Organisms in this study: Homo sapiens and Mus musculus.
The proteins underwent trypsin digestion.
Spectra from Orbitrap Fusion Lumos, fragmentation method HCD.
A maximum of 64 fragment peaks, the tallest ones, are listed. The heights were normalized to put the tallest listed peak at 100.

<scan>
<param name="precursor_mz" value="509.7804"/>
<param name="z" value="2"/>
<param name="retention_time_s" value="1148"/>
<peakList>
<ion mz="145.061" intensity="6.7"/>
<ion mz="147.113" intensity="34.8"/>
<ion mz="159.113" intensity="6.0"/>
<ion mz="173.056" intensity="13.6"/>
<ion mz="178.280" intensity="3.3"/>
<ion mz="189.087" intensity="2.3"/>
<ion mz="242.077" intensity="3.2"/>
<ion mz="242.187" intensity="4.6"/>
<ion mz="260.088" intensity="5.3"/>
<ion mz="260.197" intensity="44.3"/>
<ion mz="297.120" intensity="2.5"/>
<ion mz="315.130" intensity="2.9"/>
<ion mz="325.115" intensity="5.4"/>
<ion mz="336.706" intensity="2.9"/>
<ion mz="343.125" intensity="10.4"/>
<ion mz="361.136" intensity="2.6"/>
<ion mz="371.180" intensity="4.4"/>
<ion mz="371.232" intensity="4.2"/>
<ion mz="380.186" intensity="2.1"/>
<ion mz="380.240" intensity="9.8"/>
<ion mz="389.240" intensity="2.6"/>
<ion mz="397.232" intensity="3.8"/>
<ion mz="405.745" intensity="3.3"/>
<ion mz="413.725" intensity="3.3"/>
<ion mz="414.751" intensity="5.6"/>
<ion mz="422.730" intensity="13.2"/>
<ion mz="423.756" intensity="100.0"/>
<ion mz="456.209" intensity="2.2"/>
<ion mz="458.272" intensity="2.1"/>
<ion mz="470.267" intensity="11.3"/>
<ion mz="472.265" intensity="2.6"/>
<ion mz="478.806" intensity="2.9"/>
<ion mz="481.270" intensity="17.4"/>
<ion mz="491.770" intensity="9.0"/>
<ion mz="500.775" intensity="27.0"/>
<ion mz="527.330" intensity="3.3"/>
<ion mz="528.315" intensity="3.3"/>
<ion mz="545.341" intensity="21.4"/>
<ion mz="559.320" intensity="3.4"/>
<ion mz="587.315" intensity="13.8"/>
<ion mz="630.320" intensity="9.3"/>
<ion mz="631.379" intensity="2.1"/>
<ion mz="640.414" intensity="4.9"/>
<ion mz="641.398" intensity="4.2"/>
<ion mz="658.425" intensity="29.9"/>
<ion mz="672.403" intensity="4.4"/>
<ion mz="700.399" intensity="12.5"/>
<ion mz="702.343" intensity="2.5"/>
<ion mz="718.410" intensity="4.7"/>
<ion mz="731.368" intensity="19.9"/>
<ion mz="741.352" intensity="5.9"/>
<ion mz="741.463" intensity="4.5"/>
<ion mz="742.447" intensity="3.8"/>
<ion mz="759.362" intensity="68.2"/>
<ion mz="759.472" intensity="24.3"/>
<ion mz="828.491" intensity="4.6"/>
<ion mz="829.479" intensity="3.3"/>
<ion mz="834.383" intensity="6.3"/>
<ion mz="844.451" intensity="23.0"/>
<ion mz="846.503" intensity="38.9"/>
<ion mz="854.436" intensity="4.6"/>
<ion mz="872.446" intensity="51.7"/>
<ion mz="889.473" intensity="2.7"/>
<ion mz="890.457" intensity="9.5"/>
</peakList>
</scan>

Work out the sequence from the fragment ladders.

The precursor has m/z 509.7804 and charge 2+, which gives a neutral mass of 1017.546 Da.

y ladder, starting at 19.018 for water plus a proton, read from the C-terminus:
y1 147.113: +128.095 = K
y2 260.197: +113.084 = L/I
y3 389.240: +129.043 = E
y4 545.341: +156.101 = R
y5 658.425: +113.084 = L/I
y6 759.472: +101.047 = T
y7 846.503: +87.031 = S
From the final y ion to the full peptide (MH+): 172.05 = a gap, perhaps D + G

b ladder from the N-terminus, baseline proton = 1.007:
b2 173.056: +172.049 = a gap, perhaps D + G
b3 260.088: +87.032 = S
b4 361.136: +101.048 = T
b6 630.320: +269.184 = a gap, perhaps L/I + R
b7 759.362: +129.042 = E
b8 872.446: +113.084 = L/I
Gap between the last b ion and the whole peptide (MH+, less water): 128.10 = K

Putting the steps together: {172.049}STLRELK. This is not a full sequence. L stands for leucine or isoleucine, which have the same mass.

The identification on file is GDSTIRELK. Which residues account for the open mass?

172.049 = GD (calculated 172.048)
Peptide mass: 1017.545 Da (calculated).

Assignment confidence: 99%
What each peak is:
a2	145.061
y1	147.113
b2	173.056
int. ST	189.087
b3-H2O	242.077
y2-H2O	242.187
b3	260.088
y2	260.197
b4-H2O	343.125
b4	361.136
b7-H2O²⁺	371.180
y3-H2O	371.232
b7²⁺	380.186
y6²⁺	380.240
y3	389.240
y7-H2O²⁺	414.751
y7²⁺	423.756
b5-H2O	456.209
int. STIR	458.272
y8-H2O²⁺	472.265
y8²⁺	481.270
prec-H2O²⁺	500.775
y4-H2O	527.330
y4-NH3	528.315
y4	545.341
b6	630.320
y5-H2O	640.414
y5-NH3	641.398
y5	658.425
a7	731.368
b7-H2O	741.352
y6-H2O	741.463
y6-NH3	742.447
b7	759.362
y6	759.472
y7-H2O	828.491
y7-NH3	829.479
a8	844.451
y7	846.503
b8-H2O	854.436
b8	872.446